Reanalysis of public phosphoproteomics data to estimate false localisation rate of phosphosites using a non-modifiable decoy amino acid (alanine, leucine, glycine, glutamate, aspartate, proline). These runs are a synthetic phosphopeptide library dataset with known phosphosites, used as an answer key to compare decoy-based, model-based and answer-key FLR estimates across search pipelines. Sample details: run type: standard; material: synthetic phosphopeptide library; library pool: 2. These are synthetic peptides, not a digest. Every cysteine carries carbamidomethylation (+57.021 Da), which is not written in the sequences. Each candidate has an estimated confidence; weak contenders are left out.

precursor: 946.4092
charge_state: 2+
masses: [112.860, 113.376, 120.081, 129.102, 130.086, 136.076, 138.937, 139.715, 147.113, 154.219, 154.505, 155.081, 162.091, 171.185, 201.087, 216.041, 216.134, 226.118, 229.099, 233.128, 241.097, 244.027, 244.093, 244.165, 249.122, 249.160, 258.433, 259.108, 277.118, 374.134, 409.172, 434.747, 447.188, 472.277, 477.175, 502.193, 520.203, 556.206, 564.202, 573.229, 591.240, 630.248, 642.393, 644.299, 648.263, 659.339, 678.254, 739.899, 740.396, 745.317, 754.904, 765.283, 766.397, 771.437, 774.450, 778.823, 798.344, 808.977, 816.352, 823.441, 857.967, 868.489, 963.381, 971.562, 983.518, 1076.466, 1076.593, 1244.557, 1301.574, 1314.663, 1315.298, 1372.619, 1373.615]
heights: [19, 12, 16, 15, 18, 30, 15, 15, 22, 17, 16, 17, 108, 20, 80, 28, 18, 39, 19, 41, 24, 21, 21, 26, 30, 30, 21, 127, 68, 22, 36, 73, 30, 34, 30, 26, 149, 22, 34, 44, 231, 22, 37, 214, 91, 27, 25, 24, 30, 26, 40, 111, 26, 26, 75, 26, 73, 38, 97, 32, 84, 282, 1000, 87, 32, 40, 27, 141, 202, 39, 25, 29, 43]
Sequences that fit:
- [+42.0106]-FSDQAGPAIPTSNSY[+79.9663]SK [0.99]
Chemical formula: C79H119N20O32P; Cleavages seen: 12 of 16
Fragment assignments: y1 at 147.113, y3 at 477.175, y4 at 564.202, y5 at 678.254, y6 at 765.283, y8 at 963.381, y9 at 1076.466, y11 at 1244.557, y12 at 1301.574, y13 at 1372.619, b2 at 277.118, b4 at 520.203, b5 at 591.240, b6 at 648.263, b7 at 745.317, b8 at 816.352, y1-H2O at 129.102, y1-NH3 at 130.086, y2-H2O at 216.134, b2-H2O at 259.108, b3-H2O at 374.134, b4-H2O at 502.193, b5-H2O at 573.229, b6-H2O at 630.248, b8-H2O at 798.344, a1 at 162.091, a2 at 249.122, int. GP at 155.081, int. AGP at 226.118, int. DQ at 244.093, imm. F at 120.081, imm. Y at 136.076, imm. Y(ph) at 216.041, y13 isotope at 1373.615